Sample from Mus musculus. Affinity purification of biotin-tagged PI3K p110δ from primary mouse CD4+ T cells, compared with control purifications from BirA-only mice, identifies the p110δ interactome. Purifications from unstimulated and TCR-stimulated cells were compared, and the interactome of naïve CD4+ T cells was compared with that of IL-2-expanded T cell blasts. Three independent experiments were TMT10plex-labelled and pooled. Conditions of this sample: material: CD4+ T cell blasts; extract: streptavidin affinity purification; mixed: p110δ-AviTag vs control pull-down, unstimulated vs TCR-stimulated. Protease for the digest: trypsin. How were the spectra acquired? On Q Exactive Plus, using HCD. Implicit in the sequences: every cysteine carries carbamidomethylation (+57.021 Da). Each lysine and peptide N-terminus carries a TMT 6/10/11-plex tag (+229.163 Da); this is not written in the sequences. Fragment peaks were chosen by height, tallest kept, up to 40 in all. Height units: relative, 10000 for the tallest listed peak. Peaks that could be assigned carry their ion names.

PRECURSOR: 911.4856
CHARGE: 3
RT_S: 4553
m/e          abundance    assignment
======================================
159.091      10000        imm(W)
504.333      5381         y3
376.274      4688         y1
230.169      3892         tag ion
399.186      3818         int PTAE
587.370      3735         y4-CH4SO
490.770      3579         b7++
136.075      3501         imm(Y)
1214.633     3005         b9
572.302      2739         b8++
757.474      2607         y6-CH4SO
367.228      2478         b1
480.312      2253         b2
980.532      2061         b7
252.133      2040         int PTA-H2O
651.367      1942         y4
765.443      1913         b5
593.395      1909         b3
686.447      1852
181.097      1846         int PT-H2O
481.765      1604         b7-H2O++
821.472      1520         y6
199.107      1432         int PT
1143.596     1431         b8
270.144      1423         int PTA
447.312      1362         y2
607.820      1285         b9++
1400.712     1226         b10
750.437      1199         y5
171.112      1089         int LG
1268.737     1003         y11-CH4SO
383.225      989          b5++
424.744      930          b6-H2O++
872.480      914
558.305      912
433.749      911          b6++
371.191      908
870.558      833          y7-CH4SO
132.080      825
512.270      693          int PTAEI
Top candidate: HLLGDTNYAWPTAEIAVM[+15.9949]GAK, probability 0.99
Molecular formula: C118[13C]8H196N28[15N]2O35S
Calculated monoisotopic mass: 2731.4409 Da
Precursor mass error: -2.2 ppm
Intensity explained: 94%
Bonds covered: 15 of 20
From protein: Propionyl-CoA carboxylase beta chain, mitochondrial (Pccb, Q99MN9)
Protein positions: 448-468
Measured neutral mass: 2731.435 Da
Order taken from the database: G4-D5, P11-I15